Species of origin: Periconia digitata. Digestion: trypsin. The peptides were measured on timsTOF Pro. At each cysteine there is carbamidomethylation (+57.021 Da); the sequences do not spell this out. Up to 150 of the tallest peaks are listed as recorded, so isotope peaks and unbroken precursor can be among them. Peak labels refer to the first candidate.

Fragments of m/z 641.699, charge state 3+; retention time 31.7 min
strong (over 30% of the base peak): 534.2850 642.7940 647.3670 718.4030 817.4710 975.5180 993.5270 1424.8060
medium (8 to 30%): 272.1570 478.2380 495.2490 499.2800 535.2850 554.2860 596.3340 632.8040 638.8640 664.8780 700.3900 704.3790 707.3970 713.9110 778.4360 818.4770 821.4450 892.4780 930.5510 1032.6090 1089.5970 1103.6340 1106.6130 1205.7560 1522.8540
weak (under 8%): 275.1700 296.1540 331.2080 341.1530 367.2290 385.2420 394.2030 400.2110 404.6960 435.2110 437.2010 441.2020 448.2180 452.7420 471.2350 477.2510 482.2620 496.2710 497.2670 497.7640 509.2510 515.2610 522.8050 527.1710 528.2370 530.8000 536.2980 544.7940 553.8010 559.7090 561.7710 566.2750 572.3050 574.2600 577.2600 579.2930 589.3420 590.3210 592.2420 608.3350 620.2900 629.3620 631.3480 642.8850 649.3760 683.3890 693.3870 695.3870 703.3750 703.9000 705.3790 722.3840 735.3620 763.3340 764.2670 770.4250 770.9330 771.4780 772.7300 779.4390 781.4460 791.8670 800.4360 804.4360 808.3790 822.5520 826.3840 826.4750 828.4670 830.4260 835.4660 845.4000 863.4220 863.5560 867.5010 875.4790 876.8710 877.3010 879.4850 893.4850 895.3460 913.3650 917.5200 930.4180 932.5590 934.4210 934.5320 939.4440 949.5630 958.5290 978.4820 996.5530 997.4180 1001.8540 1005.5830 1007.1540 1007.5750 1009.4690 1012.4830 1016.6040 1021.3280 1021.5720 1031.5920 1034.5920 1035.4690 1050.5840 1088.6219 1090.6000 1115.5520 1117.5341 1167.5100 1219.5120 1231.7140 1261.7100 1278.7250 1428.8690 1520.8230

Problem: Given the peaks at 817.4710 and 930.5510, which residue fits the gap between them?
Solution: With a residue mass of 113.0841, leucine or isoleucine (L/I) matches the gap of 113.0800.

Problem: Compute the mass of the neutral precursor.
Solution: Take the m/z, subtract 1.00728, multiply what remains by 3, and you get 1922.075 Da.

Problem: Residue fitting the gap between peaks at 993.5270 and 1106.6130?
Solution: Gap 113.0860: leucine or isoleucine (L/I), residue mass 113.0841.

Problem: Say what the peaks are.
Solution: 275.1700 y2 | 534.2850 y5 | 647.3670 y6 | 718.4030 y7 | 817.4710 y8 | 930.5510 y9 | 1031.5920 y10 | 1424.8060 y14 | 826.4750 y16²⁺ | 272.1570 b3 | 385.2420 b4 | 499.2800 b5 | 596.3340 b6 | 693.3870 b7 | 821.4450 b8 | 892.4780 b9 | 993.5270 b10 | 1106.6130 b11 | 629.3620 y6-H2O | 700.3900 y7-H2O | 800.4360 y8-NH3 | 703.9000 y14-H2O²⁺ | 704.3790 y14-NH3²⁺ | 1520.8230 y15-H2O | 367.2290 b4-H2O | 482.2620 b5-NH3 | 975.5180 b10-H2O | 1089.5970 b11-NH3 | 394.2030 internal-PPQA | 495.2490 internal-PPQAT | 608.3350 internal-PPQATI | 535.2850 y5 M+1 | 818.4770 y8 M+1 | 893.4850 b9 M+1 | 1090.6000 b11-NH3 M+1

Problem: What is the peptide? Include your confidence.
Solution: TAVINPPQATIVAIGTTQK
Est. probability: 0.99
Next best: none

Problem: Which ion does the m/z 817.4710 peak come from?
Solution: m/z 817.4710 is y8: the last 8 residues (VAIGTTQK), charge 1+.